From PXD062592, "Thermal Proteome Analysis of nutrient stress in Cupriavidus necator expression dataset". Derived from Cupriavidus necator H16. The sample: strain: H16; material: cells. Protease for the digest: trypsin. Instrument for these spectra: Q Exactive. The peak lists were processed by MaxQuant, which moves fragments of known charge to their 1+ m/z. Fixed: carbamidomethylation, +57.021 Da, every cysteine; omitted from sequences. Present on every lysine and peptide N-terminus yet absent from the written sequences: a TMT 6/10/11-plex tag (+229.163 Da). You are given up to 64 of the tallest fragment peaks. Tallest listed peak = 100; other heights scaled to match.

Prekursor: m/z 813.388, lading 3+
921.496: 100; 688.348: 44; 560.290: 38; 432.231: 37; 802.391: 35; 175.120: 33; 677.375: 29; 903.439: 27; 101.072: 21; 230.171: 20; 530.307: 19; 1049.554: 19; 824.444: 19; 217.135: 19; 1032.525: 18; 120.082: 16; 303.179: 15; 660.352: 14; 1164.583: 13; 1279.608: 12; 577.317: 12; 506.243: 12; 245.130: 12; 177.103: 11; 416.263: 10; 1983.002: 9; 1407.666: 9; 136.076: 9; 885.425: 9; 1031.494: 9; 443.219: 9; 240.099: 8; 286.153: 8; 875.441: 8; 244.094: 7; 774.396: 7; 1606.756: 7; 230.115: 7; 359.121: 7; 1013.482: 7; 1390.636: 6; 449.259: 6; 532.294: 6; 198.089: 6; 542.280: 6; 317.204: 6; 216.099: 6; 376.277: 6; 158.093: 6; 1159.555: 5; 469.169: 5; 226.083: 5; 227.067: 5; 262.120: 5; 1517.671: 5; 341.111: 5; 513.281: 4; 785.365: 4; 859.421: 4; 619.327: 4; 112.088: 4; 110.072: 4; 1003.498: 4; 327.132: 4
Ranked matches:
#1 SDQQNTQQDDQPFFNIQR | 99%
Modifications: only the fixed ones
Monoisotopic mass: 2437.1461 Da
Share of listed intensity explained: 87%
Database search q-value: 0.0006
Protein: Protein-export protein SecB (secB, Q0KET5)
Measured neutral mass: 2437.142 Da
Fragment matches: 101.07 is immonium Q, 112.09 is immonium R-NH3, 120.08 is immonium F, 158.09 is y1-NH3, 175.12 is y1, 198.09 is NT-H2O internal, 216.10 is NT internal, 217.14 is PF-CO internal, 230.12 is TQ internal, 230.17 is whole tag, 244.09 is DQ internal, 245.13 is PF internal, 262.12 is FN internal, 286.15 is y2-NH3, 303.18 is y2, 317.20 is b1, 359.12 is QDD internal, 416.26 is y3, 432.23 is b2, 506.24 is PFFN internal, 513.28 is y4-NH3, 530.31 is y4, 532.29 is a3, 542.28 is b3-H2O, 560.29 is b3, 619.33 is PFFNI internal, 660.35 is y5-NH3, 677.38 is y5, 688.35 is b4, 774.40 is a5, 785.37 is b5-NH3, 802.39 is b5, 824.44 is y6, 875.44 is a6, 885.43 is b6-H2O, 903.44 is b6, 921.50 is y7, 1003.50 is a7, 1013.48 is b7-H2O, 1031.49 is b7, 1032.53 is y8-NH3, 1049.55 is y8, 1159.56 is b8, 1164.58 is y9, 1279.61 is y10, 1390.64 is y11-NH3, 1407.67 is y11, 1517.67 is b11